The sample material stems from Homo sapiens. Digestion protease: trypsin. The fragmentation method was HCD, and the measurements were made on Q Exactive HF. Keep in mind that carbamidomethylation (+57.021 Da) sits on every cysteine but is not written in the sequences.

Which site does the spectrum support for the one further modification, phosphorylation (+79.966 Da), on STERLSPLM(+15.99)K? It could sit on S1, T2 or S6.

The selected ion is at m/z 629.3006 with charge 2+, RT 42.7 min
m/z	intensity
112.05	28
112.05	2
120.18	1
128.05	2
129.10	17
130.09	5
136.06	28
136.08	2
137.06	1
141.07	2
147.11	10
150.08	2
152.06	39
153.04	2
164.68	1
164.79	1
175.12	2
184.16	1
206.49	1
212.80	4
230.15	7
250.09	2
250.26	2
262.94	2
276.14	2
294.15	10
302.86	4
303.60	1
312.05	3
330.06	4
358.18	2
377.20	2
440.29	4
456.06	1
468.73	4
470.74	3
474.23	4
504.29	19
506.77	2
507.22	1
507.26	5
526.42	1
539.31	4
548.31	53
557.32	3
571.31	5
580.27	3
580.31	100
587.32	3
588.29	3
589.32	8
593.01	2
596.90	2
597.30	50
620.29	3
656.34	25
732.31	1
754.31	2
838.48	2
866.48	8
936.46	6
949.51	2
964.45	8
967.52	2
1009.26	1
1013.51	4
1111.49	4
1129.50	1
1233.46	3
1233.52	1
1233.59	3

Compatible with y7 2+ at 470.74, b4 at 474.23 and b5 at 587.32: S6. Not compatible: T2. Putting the modification on S6 matches y7 2+ at 470.74, b4 at 474.23 and b5 at 587.32; putting it on S1 does not. S6 is the modified position, so the peptide reads STERLS(+79.97)PLM(+15.99)K.

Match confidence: almost certain, 99%
Ions assigned:
129.10: y1-H2O
130.09: y1-NH3
147.11: y1
230.15: y2-CH4SO
276.14: y2-H2O
294.15: y2
358.18: PLM(+15.99) internal
377.20: b7-H3PO4 2+
440.29: y4-CH4SO
470.74: y7 2+
474.23: b4
504.29: y4
507.26: b9-H3PO4 2+
580.31: precursor-H3PO4 2+
587.32: b5
597.30: precursor-CH4SO 2+
620.29: precursor-H2O 2+
656.34: b6-H3PO4
754.31: b6
866.48: b8-H3PO4
936.46: a8
964.45: b8
1013.51: b9-H3PO4
1111.49: b9